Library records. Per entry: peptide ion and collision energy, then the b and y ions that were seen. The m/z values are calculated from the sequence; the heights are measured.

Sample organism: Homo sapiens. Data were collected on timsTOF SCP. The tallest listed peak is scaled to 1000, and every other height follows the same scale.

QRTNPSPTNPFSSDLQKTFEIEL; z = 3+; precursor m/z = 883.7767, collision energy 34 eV
261.145 [788] (y2); 342.675 [788] (b6^2); 374.229 [347] (y3); 386.215 [313] (b3); 500.258 [500] (b4)
503.271 [365] (y4); 547.273 [627] (b10^2); 597.310 [491] (b5); 620.807 [203] (b11^2); 650.340 [288] (y5)
664.323 [347] (b12^2); 684.342 [441] (b6); 751.387 [636] (y6); 765.353 [305] (b14^2); 827.422 [229] (y14^2)
882.443 [263] (b8); 884.444 [1000] (y15^2); 885.924 [678] (b16^2); 934.967 [669] (y16^2); 949.971 [195] (b17^2)
996.486 [347] (b9); 1007.541 [169] (y8); 1138.551 [407] (b20^2); 1409.716 [297] (y12)

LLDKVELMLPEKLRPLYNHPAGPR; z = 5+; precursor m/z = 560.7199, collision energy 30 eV
249.145 [411] (y5^2); 272.172 [349] (y2); 329.193 [397] (y3); 342.202 [534] (b3); 400.230 [801] (y4)
406.250 [527] (b7^2); 456.228 [301] (y8^2); 470.297 [486] (b4); 497.283 [938] (y5); 561.296 [1000] (y10^2)
569.366 [315] (b5); 634.342 [466] (y6); 698.408 [288] (b6); 748.385 [445] (y7); 759.936 [288] (y13^2)
811.492 [240] (b7); 824.458 [466] (y14^2); 872.984 [418] (y15^2); 929.526 [329] (y16^2); 942.533 [130] (b8)
1026.600 [260] (b17^2)

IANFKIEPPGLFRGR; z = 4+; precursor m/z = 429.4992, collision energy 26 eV
401.738 [1000] (y7^2); 450.264 [971] (y8^2); 505.787 [884] (b9^2); 514.785 [681] (y9^2); 535.310 [478] (y4)
571.327 [1000] (y10^2); 635.375 [580] (y11^2); 705.415 [696] (y6); 802.468 [333] (y7); 1010.567 [159] (b9)

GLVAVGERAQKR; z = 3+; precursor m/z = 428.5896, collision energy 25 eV
270.181 [199] (b3); 303.214 [113] (y2); 422.741 [277] (y7^2); 427.248 [364] (b9^2); 431.272 [238] (y3)
472.275 [390] (y8^2); 497.308 [307] (b6); 502.310 [156] (y4); 507.794 [723] (y9^2); 555.325 [113] (b11^2)
557.328 [1000] (y10^2); 844.475 [169] (y7)

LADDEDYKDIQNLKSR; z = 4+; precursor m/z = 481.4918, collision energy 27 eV
262.151 [750] (y2); 373.219 [1000] (y6^2); 390.246 [443] (y3); 429.761 [898] (y7^2); 475.709 [568] (b8^2)
487.275 [500] (y8^2); 503.330 [875] (y4); 551.322 [568] (y9^2); 617.373 [227] (y5); 632.854 [489] (y10^2)
745.432 [591] (y6); 858.516 [443] (y7); 869.916 [432] (y14^2); 905.434 [523] (y15^2); 973.543 [716] (y8)

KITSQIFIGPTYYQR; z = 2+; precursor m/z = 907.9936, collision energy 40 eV
430.266 [193] (b4); 466.241 [509] (y3); 558.325 [254] (b5); 629.304 [781] (y4); 671.409 [421] (b6)
730.352 [307] (y5); 818.477 [395] (b7); 827.405 [447] (y6); 884.426 [412] (y7); 931.561 [193] (b8)
988.583 [290] (b9); 997.510 [386] (y8); 1144.579 [1000] (y9)

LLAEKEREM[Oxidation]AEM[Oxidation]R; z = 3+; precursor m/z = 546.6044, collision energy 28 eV
227.175 [392] (b2); 298.213 [222] (b3); 322.154 [259] (y2); 427.255 [101] (b4); 522.234 [339] (y4)
542.232 [296] (y8^2); 606.279 [550] (y9^2); 670.800 [418] (y10^2); 706.319 [1000] (y11^2); 732.347 [53] (b12^2)
762.861 [243] (y12^2)

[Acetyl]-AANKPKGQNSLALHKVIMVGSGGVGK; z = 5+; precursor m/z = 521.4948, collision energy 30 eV
204.134 [538] (y2); 299.135 [304] (b3); 303.203 [342] (y3); 360.224 [633] (y4); 396.208 [247] (y9^2)
417.246 [487] (y5); 427.230 [228] (b4); 476.254 [190] (b9^2); 504.278 [1000] (y6); 519.770 [665] (b10^2)
524.283 [335] (b5); 561.299 [962] (y7); 566.331 [203] (y12^2); 576.312 [253] (b11^2); 611.831 [335] (b12^2)
634.861 [316] (y13^2); 652.378 [260] (b6); 660.367 [652] (y8); 668.373 [500] (b13^2); 691.403 [222] (y14^2)
709.399 [354] (b7); 736.902 [348] (b14^2); 791.408 [165] (y9); 800.950 [557] (b15^2); 837.458 [361] (b8)
850.484 [272] (b16^2); 1003.560 [279] (y11)

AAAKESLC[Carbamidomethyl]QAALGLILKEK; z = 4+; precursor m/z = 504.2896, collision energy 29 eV
404.250 [970] (y3); 517.334 [1000] (y4); 558.288 [500] (b6); 630.419 [591] (y5); 671.372 [970] (b7)

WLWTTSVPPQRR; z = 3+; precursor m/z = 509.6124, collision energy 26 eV
300.171 [407] (b2); 459.279 [253] (y3); 521.294 [600] (y9^2); 614.333 [1000] (y10^2); 653.384 [460] (y5)
670.875 [547] (y11^2)

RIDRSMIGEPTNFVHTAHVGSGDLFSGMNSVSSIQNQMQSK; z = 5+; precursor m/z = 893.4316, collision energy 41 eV
234.145 [570] (y2); 362.203 [835] (y3); 385.219 [937] (b3); 432.206 [797] (y7^2); 436.742 [658] (b7^2)
488.748 [696] (y8^2); 493.244 [785] (y4); 529.774 [1000] (b9^2); 621.302 [152] (y5); 625.314 [240] (y11^2)
685.846 [203] (b12^2); 735.345 [924] (y6); 759.380 [810] (b13^2); 759.393 [127] (b6); 791.372 [646] (y14^2)
808.914 [519] (b14^2); 863.398 [696] (y16^2); 863.404 [861] (y7); 872.477 [532] (b7); 877.444 [165] (b15^2)
929.499 [316] (b8); 976.488 [354] (y8); 1063.520 [734] (y9); 1079.499 [127] (y20^2); 1150.552 [456] (y10)
1151.526 [544] (y22^2); 1153.577 [633] (b21^2); 1336.653 [380] (y12)

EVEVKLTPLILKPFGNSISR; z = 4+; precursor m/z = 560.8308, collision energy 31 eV
262.151 [584] (y2); 375.235 [870] (y3); 439.230 [468] (y8^2); 462.267 [662] (y4); 503.277 [766] (y9^2)
505.300 [286] (b9^2); 616.362 [779] (y11^2); 633.331 [753] (y6); 672.904 [520] (y12^2); 780.400 [766] (y7)
799.456 [1000] (b7); 877.453 [390] (y8); 1006.599 [377] (y18^2)

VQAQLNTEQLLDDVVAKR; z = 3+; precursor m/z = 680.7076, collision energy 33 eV
228.134 [497] (b2); 299.171 [306] (b3); 303.214 [378] (y2); 374.251 [611] (y3); 401.725 [368] (y7^2)
427.230 [446] (b4); 458.267 [321] (y8^2); 473.319 [523] (y4); 540.314 [311] (b5); 572.388 [523] (y5)
578.838 [275] (y10^2); 643.359 [202] (y11^2); 654.357 [197] (b6); 687.415 [534] (y6); 693.883 [249] (y12^2)
750.904 [643] (y13^2); 755.405 [259] (b7); 802.442 [1000] (y7); 807.446 [244] (y14^2); 871.476 [233] (y15^2)
884.447 [223] (b8); 906.994 [617] (y16^2); 915.526 [238] (y8); 971.024 [461] (y17^2); 1028.610 [233] (y9)
1285.711 [171] (y11)